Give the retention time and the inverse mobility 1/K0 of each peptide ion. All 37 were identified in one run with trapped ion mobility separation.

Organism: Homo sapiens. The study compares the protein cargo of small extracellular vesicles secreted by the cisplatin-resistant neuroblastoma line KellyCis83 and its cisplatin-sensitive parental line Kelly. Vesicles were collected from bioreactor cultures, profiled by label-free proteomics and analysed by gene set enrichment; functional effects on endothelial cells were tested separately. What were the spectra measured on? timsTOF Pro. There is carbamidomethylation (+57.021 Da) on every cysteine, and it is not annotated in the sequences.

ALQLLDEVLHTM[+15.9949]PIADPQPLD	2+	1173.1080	55.0	1.231
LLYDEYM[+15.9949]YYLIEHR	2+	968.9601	40.6	1.153
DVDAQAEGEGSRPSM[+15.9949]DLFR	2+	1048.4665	24.4	1.158
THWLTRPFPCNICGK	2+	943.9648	26.9	1.120
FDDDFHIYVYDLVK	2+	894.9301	48.0	1.138
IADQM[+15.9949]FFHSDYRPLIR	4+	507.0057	31.3	0.801
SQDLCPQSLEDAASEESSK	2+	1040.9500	29.2	1.144
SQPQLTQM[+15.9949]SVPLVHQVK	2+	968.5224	25.7	1.136
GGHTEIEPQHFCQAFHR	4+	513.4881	18.9	0.768
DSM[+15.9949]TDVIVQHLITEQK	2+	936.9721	35.8	1.158
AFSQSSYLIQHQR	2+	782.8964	19.5	1.065
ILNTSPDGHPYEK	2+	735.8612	13.9	0.993
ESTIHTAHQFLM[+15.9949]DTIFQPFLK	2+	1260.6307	46.9	1.327
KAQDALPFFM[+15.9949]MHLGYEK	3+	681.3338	39.3	0.930
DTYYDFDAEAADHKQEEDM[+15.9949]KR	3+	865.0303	18.7	1.020
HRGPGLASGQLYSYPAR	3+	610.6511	19.6	0.812
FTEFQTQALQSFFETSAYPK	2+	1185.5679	52.7	1.264
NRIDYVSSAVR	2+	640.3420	17.1	0.940
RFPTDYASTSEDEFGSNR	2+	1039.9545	26.3	1.136
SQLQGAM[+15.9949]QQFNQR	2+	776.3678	16.1	0.994
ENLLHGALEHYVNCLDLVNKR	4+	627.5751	41.9	0.860
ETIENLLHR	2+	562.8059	26.5	0.875
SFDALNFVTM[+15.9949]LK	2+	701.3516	50.1	0.988
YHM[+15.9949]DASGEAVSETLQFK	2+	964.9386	26.7	1.137
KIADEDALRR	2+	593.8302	10.5	0.901
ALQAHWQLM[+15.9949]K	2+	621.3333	19.8	0.946
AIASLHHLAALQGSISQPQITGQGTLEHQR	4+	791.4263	31.1	0.995
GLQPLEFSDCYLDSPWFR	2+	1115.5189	55.6	1.180
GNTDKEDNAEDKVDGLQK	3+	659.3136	11.6	0.887
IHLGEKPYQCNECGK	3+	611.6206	12.4	0.819
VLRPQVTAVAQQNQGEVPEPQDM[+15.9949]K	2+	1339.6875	23.5	1.269
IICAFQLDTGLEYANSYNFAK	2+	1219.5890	49.5	1.264
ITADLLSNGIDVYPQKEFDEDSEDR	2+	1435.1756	41.9	1.312
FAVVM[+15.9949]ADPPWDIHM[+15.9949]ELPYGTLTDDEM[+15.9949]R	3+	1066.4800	47.0	1.048
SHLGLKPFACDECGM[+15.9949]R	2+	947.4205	18.7	1.097
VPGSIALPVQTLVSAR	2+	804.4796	44.4	1.058
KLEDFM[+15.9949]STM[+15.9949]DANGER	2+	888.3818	15.0	1.049